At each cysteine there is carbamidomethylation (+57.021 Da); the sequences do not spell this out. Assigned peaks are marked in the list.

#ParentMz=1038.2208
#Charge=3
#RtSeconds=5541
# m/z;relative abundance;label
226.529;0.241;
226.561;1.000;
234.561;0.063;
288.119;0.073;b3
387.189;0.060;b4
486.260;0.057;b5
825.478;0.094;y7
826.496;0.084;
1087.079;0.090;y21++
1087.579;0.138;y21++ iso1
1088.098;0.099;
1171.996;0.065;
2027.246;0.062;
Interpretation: SAEVVQVNLPAATGDMGILANHVPTIEPLR
Match confidence: 60%
Not ruled out: n/a

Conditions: Taxon: Fomitopsis pinicola. The protein sample was treated with trypsin for digestion. Mass spectrometer: Orbitrap Exploris 480.